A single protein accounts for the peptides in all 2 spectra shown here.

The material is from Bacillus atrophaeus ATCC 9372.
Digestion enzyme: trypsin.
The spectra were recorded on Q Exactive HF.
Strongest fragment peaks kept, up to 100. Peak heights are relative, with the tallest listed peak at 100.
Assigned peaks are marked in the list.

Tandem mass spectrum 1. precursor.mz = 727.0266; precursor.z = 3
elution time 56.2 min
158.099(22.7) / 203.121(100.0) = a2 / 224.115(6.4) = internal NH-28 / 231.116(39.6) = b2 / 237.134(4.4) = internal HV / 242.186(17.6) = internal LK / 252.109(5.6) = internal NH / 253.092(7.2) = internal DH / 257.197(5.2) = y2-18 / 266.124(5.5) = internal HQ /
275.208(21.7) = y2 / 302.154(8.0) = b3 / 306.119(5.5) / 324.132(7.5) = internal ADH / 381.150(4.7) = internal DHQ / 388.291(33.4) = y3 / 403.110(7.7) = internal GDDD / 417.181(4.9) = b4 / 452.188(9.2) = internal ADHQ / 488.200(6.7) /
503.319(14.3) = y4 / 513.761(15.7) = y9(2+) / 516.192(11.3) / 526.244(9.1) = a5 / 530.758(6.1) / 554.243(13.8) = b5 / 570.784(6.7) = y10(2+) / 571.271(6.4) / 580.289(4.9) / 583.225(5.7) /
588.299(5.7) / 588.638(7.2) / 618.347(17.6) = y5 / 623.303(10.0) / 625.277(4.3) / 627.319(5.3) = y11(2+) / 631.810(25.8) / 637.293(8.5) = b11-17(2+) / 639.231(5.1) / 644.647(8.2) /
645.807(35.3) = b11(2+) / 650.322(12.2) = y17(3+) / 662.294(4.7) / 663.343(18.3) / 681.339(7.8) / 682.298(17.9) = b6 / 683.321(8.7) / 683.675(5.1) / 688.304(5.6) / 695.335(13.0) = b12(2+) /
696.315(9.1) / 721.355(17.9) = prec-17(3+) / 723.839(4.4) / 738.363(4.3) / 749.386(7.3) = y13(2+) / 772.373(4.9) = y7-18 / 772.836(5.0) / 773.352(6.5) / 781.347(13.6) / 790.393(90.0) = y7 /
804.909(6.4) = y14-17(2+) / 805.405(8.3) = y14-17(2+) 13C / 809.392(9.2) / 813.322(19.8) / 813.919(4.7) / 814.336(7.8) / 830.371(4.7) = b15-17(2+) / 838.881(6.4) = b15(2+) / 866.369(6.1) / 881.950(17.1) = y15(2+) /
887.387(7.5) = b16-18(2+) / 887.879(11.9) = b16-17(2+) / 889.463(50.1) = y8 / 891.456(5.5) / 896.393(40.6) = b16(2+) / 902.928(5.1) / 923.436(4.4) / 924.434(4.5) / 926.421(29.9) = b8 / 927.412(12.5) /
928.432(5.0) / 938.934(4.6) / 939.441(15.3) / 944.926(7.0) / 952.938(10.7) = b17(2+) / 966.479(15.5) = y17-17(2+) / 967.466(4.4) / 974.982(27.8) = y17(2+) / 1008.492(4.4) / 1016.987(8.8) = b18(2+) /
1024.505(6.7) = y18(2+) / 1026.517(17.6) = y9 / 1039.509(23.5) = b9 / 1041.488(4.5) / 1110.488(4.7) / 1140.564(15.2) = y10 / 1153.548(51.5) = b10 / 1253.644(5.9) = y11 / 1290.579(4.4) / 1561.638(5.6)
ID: MVADHQMLLNHVGDDDLKK (99%)

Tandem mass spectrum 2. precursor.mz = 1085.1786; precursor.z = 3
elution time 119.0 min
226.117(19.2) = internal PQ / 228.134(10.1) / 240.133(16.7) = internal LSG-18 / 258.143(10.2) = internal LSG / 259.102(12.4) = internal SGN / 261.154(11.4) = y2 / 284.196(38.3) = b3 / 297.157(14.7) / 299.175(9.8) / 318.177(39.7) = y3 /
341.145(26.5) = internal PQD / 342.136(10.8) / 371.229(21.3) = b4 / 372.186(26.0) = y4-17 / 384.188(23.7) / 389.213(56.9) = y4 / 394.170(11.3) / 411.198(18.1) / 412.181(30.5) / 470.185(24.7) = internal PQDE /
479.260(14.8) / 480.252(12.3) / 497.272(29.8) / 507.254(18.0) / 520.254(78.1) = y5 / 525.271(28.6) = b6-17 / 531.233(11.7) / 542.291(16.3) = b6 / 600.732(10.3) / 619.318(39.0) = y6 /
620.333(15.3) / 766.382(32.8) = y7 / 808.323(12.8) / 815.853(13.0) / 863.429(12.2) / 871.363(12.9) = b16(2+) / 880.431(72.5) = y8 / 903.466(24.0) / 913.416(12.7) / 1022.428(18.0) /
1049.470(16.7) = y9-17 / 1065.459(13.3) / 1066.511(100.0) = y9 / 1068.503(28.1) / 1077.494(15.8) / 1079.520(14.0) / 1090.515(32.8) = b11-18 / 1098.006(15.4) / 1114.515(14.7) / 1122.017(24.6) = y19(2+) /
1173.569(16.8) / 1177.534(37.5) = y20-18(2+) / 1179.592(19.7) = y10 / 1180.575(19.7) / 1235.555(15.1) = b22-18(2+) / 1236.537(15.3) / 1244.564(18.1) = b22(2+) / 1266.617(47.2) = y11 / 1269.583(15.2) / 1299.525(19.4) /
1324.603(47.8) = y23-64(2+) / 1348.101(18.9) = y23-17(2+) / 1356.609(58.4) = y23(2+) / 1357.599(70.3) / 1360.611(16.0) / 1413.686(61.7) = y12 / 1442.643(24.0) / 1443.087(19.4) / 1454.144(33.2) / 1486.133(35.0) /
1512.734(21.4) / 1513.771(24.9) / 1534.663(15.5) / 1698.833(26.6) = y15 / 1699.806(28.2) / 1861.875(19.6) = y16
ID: GILSGNPQDEPM[Oxidation]HYGEVFSLWNFVMAGNK (99%)

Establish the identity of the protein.
DUF3231 family protein (BATR1942_00400, A0ABN3Z5Q1).

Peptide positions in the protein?
GILSGNPQDEPMHYGEVFSLWNFVMAGNK (2-30), MVADHQMLLNHVGDDDLKK (31-49).

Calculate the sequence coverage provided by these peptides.
Residues covered: 48; residues in the protein: 171; coverage: 28%.